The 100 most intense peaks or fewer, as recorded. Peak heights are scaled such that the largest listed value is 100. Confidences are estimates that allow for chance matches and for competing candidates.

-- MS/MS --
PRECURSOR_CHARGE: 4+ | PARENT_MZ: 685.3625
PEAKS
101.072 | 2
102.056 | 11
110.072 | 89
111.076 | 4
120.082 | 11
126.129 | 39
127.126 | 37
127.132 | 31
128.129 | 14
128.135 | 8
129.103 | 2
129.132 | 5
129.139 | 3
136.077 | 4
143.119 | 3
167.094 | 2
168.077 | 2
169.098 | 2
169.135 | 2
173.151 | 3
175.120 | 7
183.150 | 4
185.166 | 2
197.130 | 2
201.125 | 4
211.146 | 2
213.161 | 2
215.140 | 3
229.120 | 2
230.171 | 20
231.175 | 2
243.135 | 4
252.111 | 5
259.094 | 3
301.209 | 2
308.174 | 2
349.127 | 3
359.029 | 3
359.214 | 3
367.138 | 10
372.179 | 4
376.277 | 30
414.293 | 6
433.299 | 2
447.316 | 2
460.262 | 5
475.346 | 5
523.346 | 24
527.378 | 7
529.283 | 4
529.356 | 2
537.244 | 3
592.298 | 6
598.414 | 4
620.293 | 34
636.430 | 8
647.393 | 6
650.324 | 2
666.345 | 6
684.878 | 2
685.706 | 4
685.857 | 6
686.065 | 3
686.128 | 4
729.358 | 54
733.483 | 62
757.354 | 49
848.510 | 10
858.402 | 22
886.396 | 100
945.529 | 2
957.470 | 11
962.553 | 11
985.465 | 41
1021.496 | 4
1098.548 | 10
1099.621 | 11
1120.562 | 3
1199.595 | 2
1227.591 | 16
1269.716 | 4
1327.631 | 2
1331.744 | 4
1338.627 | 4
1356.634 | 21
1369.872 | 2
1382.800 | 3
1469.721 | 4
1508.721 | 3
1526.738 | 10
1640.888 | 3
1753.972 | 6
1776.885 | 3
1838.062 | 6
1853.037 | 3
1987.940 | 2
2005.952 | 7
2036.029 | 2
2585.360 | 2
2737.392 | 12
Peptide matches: {"(tmt)-ETC(cam)HEVLEELGLHNDPLFK(tmt)": 0.99}
PTMs: a TMT 6/10/11-plex tag on the N-terminus, carbamidomethylation on C3 and a TMT 6/10/11-plex tag on K19
Formula: C116[13C]8H194N28[15N]2O37S
Precursor mass error: +2.1 ppm
Intensity explained: 86%
Cleavages seen: 18 of 18
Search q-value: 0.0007
From protein: Citrate synthase (cisY, Q0K8G2)
Location: 325-343
Measured neutral mass: 2737.421 Da
Order not fixed by the main ion series: none
Fragment ions: 102.056 (Imm-E), 110.072 (Imm-H), 111.076 (Imm-H isotope), 120.082 (Imm-F), 126.129 (reporter ion), 127.126 (reporter ion), 127.132 (reporter ion), 128.129 (reporter ion), 128.135 (reporter ion), 129.132 (reporter ion), 129.139 (reporter ion), 183.150 (internal-PL-CO), 185.166 (internal-VL-CO), 201.125 (internal-EV-CO), 211.146 (internal-PL), 213.161 (internal-VL), 215.140 (internal-LE-CO), 229.120 (internal-EV), 230.171 (tag ion), 231.175 (tag ion isotope), 243.135 (internal-LE), 252.111 (internal-HN), 259.094 (internal-EE), 308.174 (internal-GLH), 359.214 (b1), 367.138 (internal-HND), 372.179 (internal-LEE), 376.277 (y1), 460.262 (b2), 523.346 (y2), 592.298 (a3), 620.293 (b3), 636.430 (y3), 729.358 (a4), 733.483 (y4), 757.354 (b4), 848.510 (y5), 858.402 (a5), 886.396 (b5), 945.529 (y6-NH3), 957.470 (a6), 962.553 (y6), 985.465 (b6), 1098.548 (b7), 1099.621 (y7), 1199.595 (a8), 1227.591 (b8), 1269.716 (y9), 1338.627 (b9-H2O), 1356.634 (b9), 1382.800 (y10), 1469.721 (b10), 1508.721 (b11-H2O), 1526.738 (b11), 1640.888 (y12), 1753.972 (y13), 1776.885 (b13), 1853.037 (y14), 1987.940 (b15-H2O), 2005.952 (b15)

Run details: Sample origin: Cupriavidus necator H16. Recorded for this sample: strain: H16; material: cells. Protein cleavage by trypsin. Data acquired on Q Exactive. Where isotope peaks gave a fragment's charge, it was converted to its singly charged m/z.